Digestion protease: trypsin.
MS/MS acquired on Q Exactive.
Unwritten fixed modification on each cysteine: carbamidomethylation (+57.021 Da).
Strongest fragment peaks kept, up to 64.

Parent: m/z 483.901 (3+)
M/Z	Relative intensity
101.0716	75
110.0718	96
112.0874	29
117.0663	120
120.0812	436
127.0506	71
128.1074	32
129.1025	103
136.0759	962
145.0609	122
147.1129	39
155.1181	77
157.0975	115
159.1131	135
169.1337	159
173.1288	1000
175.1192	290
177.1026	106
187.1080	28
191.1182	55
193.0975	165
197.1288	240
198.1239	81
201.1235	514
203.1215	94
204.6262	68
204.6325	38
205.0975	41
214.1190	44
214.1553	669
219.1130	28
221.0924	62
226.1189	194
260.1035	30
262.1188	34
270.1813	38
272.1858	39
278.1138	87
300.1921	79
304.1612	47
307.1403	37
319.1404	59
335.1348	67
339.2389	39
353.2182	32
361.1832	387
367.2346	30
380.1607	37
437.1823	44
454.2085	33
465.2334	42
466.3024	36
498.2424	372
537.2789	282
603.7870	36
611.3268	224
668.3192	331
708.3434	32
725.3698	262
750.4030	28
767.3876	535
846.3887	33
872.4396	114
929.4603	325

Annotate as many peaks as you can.
immonium H 110.0718; immonium R-NH3 112.0874; a2 117.0663; immonium F 120.0812; b2-H2O 127.0506; int VG-CO 129.1025; immonium Y 136.0759; b2 145.0609; int VG 157.0975; int SV-CO 159.1131; y1 175.1192; int GF-CO 177.1026; int SV 187.1080; int GY-CO 193.0975; int GF 205.0975; int VGG 214.1190; int GY 221.0924; b3-H2O 226.1189; int FN 262.1188; int GGY 278.1138; y2 304.1612; int GFN 319.1404; int GGYG 335.1348; y3 361.1832; y8++ 465.2334; y4 498.2424; y11++ 603.7870; y5 611.3268; y6-NH3 708.3434; y6 725.3698; y7 872.4396; y8 929.4603

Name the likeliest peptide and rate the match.
GSVGGYGFNLHGER (prob. 0.99)